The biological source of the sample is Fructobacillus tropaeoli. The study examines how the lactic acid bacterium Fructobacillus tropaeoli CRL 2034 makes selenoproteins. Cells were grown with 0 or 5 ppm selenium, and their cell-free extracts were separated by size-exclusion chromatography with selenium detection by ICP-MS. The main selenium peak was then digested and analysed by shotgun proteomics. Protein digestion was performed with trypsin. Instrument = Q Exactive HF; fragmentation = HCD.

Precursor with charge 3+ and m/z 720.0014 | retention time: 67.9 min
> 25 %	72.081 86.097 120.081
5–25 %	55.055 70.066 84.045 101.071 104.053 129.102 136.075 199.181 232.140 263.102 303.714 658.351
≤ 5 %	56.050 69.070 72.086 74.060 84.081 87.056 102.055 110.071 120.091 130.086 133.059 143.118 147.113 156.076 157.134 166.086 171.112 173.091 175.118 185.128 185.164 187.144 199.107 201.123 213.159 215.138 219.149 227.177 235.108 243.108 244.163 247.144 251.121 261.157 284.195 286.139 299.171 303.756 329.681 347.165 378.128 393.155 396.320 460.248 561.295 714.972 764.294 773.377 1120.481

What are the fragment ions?
y1 175.118, y2 232.140, y3 347.165, y4 460.248, y5 561.295, y6 658.351, y6++ 329.681, y7 773.377, b3 393.155, b6 764.294, a2 251.121, internal PT-CO 171.112, internal LV-CO 185.164, internal TL-CO 187.144, internal PT 199.107, internal LV 213.159, internal TL 215.138, internal VF-CO 219.149, internal DF-CO 235.108, internal NQ 243.108, internal VF 247.144, internal FL 261.157, internal DF 263.102, internal LDG 286.139, internal FDD 378.128, Imm-P 70.066, Imm-V 72.081, Imm-T 74.060, Imm-Q-NH3 84.045, Imm-L/I 86.097, Imm-N 87.056, Imm-Q 101.071, Imm-M 104.053, Imm-F 120.081

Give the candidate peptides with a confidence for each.
MFNQQDFLVFDDPTLDGR
Estimated confidence: 0.99

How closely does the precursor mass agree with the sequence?
The m/z should be 720.0018 in theory, so the error is -0.6 ppm.